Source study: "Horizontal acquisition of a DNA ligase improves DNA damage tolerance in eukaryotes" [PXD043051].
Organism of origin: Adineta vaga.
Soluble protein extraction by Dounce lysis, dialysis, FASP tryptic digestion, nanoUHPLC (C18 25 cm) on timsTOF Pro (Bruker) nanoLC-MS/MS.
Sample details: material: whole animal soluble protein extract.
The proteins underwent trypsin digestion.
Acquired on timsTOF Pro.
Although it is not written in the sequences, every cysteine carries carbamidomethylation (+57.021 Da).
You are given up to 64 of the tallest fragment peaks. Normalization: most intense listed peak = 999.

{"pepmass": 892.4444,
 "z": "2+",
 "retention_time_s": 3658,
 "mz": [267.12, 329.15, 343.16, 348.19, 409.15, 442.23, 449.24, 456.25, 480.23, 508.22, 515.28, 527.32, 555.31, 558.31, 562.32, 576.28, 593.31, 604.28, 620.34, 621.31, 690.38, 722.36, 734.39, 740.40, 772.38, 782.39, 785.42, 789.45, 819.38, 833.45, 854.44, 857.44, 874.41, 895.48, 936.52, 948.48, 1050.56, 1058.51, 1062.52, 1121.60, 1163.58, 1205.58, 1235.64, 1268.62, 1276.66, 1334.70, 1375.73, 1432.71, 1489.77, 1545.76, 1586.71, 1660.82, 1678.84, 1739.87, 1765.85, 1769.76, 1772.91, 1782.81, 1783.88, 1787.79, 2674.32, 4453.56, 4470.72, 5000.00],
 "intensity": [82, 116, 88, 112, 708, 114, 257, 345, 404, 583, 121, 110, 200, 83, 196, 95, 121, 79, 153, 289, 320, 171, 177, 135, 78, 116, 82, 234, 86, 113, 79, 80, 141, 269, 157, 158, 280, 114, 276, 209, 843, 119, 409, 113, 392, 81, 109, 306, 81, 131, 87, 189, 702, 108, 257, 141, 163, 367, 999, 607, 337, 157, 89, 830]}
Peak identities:
267.12 → a2
329.15 → int. DVN
409.15 → b3
480.23 → a4
508.22 → b4
593.31 → a5
604.28 → b5-NH3
621.31 → b5
722.36 → b6
1062.52 → y9
1163.58 → y10
1276.66 → y11
1375.73 → y12
1489.77 → y13
1783.88 → precursor
Match: YMNVITSDVNNCIIK [0.90]
PTMs: only the fixed ones; Molecular formula: C76H126N20O25S2; Intensity explained: 35%; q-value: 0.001; Precursor neutral mass: 1782.874 Da